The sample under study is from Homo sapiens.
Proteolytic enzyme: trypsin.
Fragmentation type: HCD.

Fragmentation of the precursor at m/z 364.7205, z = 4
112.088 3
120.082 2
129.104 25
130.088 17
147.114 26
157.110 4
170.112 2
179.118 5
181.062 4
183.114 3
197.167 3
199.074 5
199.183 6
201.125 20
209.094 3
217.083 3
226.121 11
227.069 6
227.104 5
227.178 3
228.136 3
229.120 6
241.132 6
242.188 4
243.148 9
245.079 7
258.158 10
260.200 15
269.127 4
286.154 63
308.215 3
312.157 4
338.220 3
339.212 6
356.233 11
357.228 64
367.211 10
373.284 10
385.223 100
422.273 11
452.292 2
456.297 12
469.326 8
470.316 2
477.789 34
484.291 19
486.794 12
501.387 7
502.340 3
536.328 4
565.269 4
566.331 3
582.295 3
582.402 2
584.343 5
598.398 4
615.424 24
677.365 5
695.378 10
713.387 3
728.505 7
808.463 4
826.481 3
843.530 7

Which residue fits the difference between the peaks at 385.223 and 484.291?
Measured gap 99.068 versus residue mass 99.068: a match to valine (V).

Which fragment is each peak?
* 147.114 = y1 +K
* 260.200 = y2 +L
* 373.284 = y3 +L
* 615.424 = y5 +NK
* 308.215 = y5(2+)
* 728.505 = y6 +I
* 843.530 = y7 +D
* 422.273 = y7(2+)
* 486.794 = y8(2+) +E
* 536.328 = y9(2+) +V
* 286.154 = b2 +RE
* 385.223 = b3 +V
* 484.291 = b4 +V
* 129.104 = y1-H2O
* 130.088 = y1-NH3
* 242.188 = y2-H2O
* 598.398 = y5-NH3
* 477.789 = y8-H2O(2+)
* 269.127 = b2-NH3
* 367.211 = b3-H2O
* 258.158 = a2
* 357.228 = a3
* 456.297 = a4
* 199.183 = internal LL-CO
* 201.125 = internal EV-CO
* 217.083 = internal ED-CO
* 227.069 = internal ED-H2O
* 227.178 = internal LL
* 228.136 = internal IN
* 229.120 = internal EV
* 243.148 = internal NK
* 245.079 = internal ED
* 356.233 = internal INK
* 112.088 = Imm-R-NH3

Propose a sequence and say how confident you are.
REVVEDINKLLK
Estimated confidence: 0.99
Alternative assignments: none found

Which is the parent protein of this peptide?
BAG family molecular chaperone regulator 5 (BAG5, Q9UL15), residues 243 to 254.

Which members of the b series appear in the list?
b2, b3 and b4.

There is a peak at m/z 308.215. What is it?
Ion: y5(2+). m/z: 308.215. Corresponds to the last 5 residues (NKLLK), charge 2+.